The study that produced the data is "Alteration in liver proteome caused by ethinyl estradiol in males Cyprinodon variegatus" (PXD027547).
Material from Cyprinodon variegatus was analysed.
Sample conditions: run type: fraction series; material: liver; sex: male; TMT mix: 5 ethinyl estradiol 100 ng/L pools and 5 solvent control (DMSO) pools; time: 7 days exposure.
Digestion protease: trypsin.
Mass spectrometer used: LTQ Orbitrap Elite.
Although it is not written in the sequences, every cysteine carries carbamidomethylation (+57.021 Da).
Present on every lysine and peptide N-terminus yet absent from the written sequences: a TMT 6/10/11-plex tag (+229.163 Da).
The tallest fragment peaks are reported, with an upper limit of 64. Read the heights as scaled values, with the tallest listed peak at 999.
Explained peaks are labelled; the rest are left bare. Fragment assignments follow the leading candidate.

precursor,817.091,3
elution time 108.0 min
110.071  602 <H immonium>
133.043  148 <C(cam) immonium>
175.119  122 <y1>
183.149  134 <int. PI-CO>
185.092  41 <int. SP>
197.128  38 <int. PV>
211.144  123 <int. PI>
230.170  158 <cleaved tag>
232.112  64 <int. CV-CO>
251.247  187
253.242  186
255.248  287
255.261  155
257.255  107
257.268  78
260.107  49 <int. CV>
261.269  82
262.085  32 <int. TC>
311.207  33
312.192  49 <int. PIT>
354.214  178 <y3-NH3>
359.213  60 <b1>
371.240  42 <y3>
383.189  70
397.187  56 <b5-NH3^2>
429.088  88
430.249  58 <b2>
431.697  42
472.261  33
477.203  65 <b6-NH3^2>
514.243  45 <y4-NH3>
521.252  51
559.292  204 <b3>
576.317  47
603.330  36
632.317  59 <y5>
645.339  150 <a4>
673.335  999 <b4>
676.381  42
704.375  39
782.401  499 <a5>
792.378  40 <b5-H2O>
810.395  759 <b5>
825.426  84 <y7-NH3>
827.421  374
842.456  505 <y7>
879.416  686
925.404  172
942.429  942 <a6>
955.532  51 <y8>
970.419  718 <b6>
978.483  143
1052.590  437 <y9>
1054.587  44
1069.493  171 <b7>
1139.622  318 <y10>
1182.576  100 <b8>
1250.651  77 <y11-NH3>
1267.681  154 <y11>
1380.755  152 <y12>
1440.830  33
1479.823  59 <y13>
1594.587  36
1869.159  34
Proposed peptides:
  EAENHCVLQSPIPITCPVR (very strong)
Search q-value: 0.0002